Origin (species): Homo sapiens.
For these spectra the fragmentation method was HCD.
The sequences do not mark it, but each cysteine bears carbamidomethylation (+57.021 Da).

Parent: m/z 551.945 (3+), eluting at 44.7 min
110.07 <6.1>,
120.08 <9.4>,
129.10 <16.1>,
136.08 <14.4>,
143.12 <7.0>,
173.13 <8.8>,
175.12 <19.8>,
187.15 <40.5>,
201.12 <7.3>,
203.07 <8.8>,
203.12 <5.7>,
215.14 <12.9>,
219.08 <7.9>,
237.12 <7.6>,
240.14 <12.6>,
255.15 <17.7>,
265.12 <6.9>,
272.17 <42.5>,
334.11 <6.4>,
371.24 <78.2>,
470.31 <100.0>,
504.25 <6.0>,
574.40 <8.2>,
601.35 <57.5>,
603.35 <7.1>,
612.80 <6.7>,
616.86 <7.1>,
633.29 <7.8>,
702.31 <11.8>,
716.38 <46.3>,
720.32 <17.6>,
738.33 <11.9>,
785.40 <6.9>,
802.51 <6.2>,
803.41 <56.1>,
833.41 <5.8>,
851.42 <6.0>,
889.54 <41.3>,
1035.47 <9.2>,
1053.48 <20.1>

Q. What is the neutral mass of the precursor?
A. 1652.813 Da, which is the difference m/z − 1.00728 multiplied by 3.

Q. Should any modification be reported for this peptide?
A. Modified: yes (deamidation on Q1).

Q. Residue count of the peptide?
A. 14 residues.

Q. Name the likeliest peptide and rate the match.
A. Q(+0.98)KTYESLSDMVVPR [0.99]

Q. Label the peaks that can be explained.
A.
136.08	Imm-Y
173.13	internal-SL-CO
175.12	y1
201.12	internal-SL
203.07	internal-SD
237.12	internal-TY-CO
240.14	b2-H2O
255.15	y2-NH3
265.12	internal-TY
272.17	y2
334.11	internal-SDM
371.24	y3
470.31	y4
504.25	b4-H2O
601.35	y5
633.29	b5-H2O
716.38	y6
720.32	b6-H2O
738.33	b6
785.40	y7-H2O
803.41	y7
833.41	b7-H2O
851.42	b7
1035.47	b9-H2O
1053.48	b9

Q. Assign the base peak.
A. That's y4 at m/z 470.31, in other words the last 4 residues (VVPR), charge 1+.

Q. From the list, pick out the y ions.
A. y1, y2, y3, y4, y5, y6 and y7.